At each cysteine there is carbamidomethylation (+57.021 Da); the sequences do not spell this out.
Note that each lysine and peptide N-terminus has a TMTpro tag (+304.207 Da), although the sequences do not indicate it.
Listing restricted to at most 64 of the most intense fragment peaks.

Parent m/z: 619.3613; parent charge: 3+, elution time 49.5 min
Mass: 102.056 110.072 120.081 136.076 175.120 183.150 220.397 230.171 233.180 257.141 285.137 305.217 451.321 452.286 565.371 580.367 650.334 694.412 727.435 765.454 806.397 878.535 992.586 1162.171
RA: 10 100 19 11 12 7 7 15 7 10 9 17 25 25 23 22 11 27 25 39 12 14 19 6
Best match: FLEALNHFEK [99%]
Modified residues: only the fixed ones; Molecular formula: C75[13C]14H136N16[15N]4O22; Calculated monoisotopic mass: 1855.0489 Da; Mass error: +7.1 ppm; Cleavages seen: 9 of 9; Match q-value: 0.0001; Source protein: E3 ubiquitin-protein ligase TTC3 (Ttc3, O88196); Residues: 592-601; Protein's organism: Mus musculus
Peaks accounted for:
451.321	y1
580.367	y2
727.435	y3
452.286	b1
565.371	b2
694.412	b3
765.454	b4
878.535	b5
992.586	b6
257.141	internal HF-CO
285.137	internal HF
102.056	imm E
110.072	imm H
120.081	imm F
305.217	intact tag

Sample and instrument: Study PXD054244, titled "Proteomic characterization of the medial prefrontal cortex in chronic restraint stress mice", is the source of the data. The origin of the sample is Mus musculus. Medial prefrontal cortex lysed in SDS buffer with protease inhibitors, reduced with DTT, alkylated with iodoacetamide, acetone precipitated, digested, TMT labelled; LC-MS/MS on Orbitrap Fusion Lumos. Recorded for this sample: material: medial prefrontal cortex. Proteolysis was carried out with trypsin. Mass spectrometer used: Orbitrap Fusion Lumos.